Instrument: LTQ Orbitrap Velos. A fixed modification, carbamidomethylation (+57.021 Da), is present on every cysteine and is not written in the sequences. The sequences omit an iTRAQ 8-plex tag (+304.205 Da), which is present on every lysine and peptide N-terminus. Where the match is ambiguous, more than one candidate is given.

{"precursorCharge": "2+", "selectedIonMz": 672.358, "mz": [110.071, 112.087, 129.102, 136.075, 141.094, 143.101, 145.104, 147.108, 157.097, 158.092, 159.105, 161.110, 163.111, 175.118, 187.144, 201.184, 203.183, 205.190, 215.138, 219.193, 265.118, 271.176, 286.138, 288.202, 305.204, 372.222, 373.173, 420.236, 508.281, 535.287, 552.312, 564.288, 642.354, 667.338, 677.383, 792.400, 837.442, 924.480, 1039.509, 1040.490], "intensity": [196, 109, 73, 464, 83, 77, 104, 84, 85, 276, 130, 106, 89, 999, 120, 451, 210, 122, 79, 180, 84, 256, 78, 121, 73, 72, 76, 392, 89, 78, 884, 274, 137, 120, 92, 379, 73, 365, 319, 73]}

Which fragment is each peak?
y1 +R	175.118
y2 +L	288.202
y4 +YT	552.312
y5 +D	667.338
y7 +GI	837.442
y8 +S	924.480
b1 +D	420.236
b3 +SG	564.288
b5 +ID	792.400
y1-NH3	158.092
y2-NH3	271.176
y3-NH3	372.222
y4-NH3	535.287
int TL-CO	187.144
int TL	215.138
int YT	265.118
int GID	286.138
int SGID	373.173
immonium R-NH3	112.087
immonium Y	136.075

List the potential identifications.
DSGIDYTLR
Certainty: confident, 99%
Other possibilities: none

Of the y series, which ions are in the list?
y1, y2, y4, y5, y7 and y8.